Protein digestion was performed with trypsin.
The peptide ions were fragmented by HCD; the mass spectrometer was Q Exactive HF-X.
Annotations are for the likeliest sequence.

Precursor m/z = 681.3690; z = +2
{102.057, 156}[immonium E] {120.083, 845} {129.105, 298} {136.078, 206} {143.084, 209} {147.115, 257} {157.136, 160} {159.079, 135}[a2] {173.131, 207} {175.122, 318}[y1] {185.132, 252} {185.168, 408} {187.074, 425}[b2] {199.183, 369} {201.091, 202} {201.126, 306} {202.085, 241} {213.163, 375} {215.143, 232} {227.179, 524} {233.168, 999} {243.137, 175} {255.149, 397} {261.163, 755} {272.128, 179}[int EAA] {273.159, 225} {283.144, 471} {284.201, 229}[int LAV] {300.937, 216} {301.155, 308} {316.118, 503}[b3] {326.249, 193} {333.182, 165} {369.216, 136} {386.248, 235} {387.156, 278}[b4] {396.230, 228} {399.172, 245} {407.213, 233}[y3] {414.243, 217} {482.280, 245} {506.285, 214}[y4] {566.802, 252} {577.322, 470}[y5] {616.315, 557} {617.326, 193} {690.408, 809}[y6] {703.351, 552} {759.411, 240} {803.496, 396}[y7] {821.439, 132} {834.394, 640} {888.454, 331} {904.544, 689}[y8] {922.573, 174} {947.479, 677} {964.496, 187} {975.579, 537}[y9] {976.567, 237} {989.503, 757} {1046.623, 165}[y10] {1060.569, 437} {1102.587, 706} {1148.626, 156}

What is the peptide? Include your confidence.
ADEAATILAVTMR - near certain
Further peaks fit a co-eluting peptide: FLLTENELLDR (2+), giving 261.16 b2, 759.41 y6, 888.45 y7, 989.50 y8, 1102.59 y9